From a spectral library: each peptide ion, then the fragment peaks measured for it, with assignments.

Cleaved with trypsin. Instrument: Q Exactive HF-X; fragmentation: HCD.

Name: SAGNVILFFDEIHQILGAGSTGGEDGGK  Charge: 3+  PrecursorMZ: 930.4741
129.104:10 [y1-H2O]
131.083:29 [y3 2+]
147.115:10 [y1]
159.078:37 [b2]
172.074:18 [internal-GN]
215.142:16
216.100:14 [b3]
226.121:23
227.105:12
261.159:60 [y3]
271.143:20 [internal-GNV]
285.122:18
300.926:19
311.212:12
313.119:13 [b4-NH3]
330.144:56 [b4]
339.207:15
376.188:22 [y4]
384.186:25
394.179:21
401.219:32 [a5]
411.203:28 [b5-H2O]
412.188:68 [b5-NH3]
429.215:100 [b5]
479.268:11
497.277:29
524.287:20 [b6-H2O]
525.276:34 [b6-NH3]
542.299:26 [b6]
562.253:10 [y6]
590.321:12
619.272:19 [y7]
638.360:15 [b7-NH3]
652.306:10
655.379:12 [b7]
703.410:10
720.328:19 [y8]
742.370:20 [y16 2+]
807.363:10 [y9]
850.750:10
864.379:51 [y10]
865.371:18
917.424:11
921.459:14
935.417:15 [y11]
992.438:89 [y12]
994.481:35 [y20 2+]
1030.516:23
1068.022:55 [y21 2+]
1105.527:57 [y13]
1124.565:74 [y22 2+]
1126.040:18
1143.595:27
1181.114:73 [y23 2+]
1218.622:24 [y14]
1219.610:16
1230.624:10 [y24 2+]
1231.134:17 [y24 2+ iso1]
1256.682:20
1316.667:15
1346.663:12 [y15]
1347.660:12 [y15 iso1]
1483.724:19 [y16]
1484.752:18
ID confidence: 0.99

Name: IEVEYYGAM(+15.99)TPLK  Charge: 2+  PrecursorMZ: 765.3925
102.057:4 [Imm-E]
129.104:3 [y1-H2O]
136.077:12 [Imm-Y]
147.115:6 [y1]
183.115:4
200.142:3
201.126:13 [internal-EV-CO]
211.111:4 [internal-EV-H2O]
215.142:39 [a2]
216.101:8
226.086:3
228.137:6
229.121:25 [internal-EV]
230.118:3
243.137:100 [b2]
244.096:17
293.117:6 [internal-EY]
299.143:4
301.155:3
327.134:3
340.155:4 [internal-EVE-H2O]
342.207:21 [b3]
343.165:11
357.254:16 [y3]
358.165:8 [internal-EVE]
361.182:3
372.181:2
392.186:8 [internal-VEY]
406.202:4
414.244:3
443.255:3 [a4]
448.737:3 [y8 2+]
458.302:7 [y4]
460.251:2
471.251:11 [b4]
503.223:2
521.230:4 [internal-EVEY]
529.233:3
532.281:3
535.244:4
589.295:3
605.341:6 [y5]
606.330:4
634.316:3 [b5]
669.403:9 [y7-CH4SO]
676.378:7 [y6]
733.401:46 [y7]
756.395:3
790.366:5
832.468:12 [y8-CH4SO]
887.446:3
896.466:41 [y8]
903.451:8
958.477:3
995.532:11 [y9-CH4SO]
1002.534:3
1059.531:32 [y9]
1072.522:5
1117.550:5
1124.575:9 [y10-CH4SO]
1170.568:4 [y10-H2O]
1188.580:31 [y10]
1223.646:7 [y11-CH4SO]
1287.648:20 [y11]
ID confidence: 0.99